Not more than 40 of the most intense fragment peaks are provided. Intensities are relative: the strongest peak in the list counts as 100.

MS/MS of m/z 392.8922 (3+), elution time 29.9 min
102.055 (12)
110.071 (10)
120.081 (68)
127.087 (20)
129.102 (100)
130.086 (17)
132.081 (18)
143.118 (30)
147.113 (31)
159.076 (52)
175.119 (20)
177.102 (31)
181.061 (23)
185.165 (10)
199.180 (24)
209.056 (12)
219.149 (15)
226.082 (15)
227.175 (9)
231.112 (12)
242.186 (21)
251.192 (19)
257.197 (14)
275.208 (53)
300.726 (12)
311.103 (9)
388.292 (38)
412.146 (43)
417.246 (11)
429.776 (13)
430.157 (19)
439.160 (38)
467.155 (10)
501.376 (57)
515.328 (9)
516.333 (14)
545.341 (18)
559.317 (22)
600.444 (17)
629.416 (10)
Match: ENE(+57.02)FVLIKK (0.60); or (+57.02)-ENEFVLIKK (0.10); or E(+57.02)NEFVLIKK (0.05)
The doubt is over which residue is modified.
Assignments under the best match:
147.11 y1
275.21 y2
388.29 y3
501.38 y4
251.19 y4++
600.44 y5
300.73 y5++
430.16 b3
129.10 y1-H2O
130.09 y1-NH3
257.20 y2-H2O
226.08 b2-H2O
412.15 b3-H2O
102.06 a1
199.18 internal LI-CO
227.18 internal LI
242.19 internal IK
120.08 immonium F

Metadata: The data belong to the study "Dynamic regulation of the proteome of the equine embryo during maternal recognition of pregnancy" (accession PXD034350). Source organism: Equus caballus. Sample conditions: material: embryo (conceptus). The digesting enzyme was trypsin. The measurements used Q Exactive HF as the mass spectrometer and HCD for fragmentation.